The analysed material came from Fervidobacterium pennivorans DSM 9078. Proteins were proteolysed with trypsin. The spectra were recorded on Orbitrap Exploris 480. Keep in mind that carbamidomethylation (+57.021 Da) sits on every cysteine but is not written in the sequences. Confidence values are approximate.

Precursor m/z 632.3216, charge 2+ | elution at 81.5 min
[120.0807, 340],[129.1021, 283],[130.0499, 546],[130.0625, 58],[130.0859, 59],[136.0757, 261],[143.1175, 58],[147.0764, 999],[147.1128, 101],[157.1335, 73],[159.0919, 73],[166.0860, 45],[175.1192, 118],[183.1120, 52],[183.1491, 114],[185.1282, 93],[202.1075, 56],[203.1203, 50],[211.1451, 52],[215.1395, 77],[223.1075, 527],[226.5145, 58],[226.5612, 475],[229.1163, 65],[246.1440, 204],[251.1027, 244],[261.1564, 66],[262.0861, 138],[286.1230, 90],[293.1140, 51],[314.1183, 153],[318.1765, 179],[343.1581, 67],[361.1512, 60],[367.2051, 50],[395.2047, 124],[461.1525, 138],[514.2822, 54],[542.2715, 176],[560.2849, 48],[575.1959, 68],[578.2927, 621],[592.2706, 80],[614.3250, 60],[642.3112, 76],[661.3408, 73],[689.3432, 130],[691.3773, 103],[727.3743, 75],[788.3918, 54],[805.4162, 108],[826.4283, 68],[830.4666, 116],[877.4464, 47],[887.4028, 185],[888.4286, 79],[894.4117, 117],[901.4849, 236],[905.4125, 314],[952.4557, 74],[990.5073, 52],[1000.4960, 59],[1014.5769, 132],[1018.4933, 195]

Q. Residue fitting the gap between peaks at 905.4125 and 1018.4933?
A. Taking the difference yields 113.0808, in agreement with leucine or isoleucine (L/I), residue mass 113.0841.

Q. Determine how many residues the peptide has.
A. The peptide is 11 residues long.

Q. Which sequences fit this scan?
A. GSIHFFSELVQ, firm

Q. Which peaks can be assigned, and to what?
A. 147.0764 -> y1 | 130.0499 -> y1-NH3 | 120.0807 -> imm(F) | 905.4125 -> b8 | 246.1440 -> y2 | 1018.4933 -> b9 | 887.4028 -> b8-H2O | 542.2715 -> b5 | 689.3432 -> b6 | 395.2047 -> b4 | 661.3408 -> a6 | 229.1163 -> y2-NH3 | 1000.4960 -> b9-H2O | 990.5073 -> a9 | 367.2051 -> a4 | 560.2849 -> y9++

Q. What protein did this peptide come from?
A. Hypoxanthine phosphoribosyltransferase (Ferpe_2046, H9UF00), residues 41 to 51.

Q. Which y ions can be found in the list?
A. y1, y2 and y9.

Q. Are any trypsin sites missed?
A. None.